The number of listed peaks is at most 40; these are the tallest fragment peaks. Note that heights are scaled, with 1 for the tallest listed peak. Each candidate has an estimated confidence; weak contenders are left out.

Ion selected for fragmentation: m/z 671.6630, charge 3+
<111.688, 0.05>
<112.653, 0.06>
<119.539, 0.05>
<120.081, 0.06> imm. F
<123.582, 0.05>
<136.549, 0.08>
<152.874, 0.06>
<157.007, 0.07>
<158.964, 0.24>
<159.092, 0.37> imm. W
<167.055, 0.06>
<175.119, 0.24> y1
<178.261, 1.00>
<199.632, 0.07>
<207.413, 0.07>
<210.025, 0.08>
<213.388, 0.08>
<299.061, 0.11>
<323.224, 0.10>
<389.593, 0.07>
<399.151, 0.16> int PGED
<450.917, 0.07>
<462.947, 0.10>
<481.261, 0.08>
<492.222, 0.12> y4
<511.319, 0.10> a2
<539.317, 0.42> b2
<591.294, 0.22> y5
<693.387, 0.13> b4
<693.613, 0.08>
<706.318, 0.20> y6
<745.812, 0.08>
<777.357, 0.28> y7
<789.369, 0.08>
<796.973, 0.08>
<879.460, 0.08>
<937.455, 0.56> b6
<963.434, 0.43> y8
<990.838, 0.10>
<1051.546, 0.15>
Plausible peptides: {"(+304.21)-SFPGEDIWADVMADR": "very strong"}
Modifications: a TMTpro tag on the N-terminus; Calculated monoisotopic mass: 2011.9634 Da; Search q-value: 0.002; Residues whose order the peaks leave open: S1-F2, P3-G4, E5-D6, M12-D14

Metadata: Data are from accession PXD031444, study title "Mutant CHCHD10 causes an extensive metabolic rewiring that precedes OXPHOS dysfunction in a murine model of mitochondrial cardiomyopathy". Sample from Mus musculus. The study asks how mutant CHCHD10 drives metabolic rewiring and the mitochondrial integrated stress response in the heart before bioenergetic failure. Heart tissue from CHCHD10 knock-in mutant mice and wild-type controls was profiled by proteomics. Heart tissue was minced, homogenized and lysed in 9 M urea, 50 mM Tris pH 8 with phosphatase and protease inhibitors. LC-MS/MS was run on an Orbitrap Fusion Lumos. Sample details: material: heart. Protease used: trypsin. Spectra from Orbitrap Fusion Lumos, fragmentation method HCD.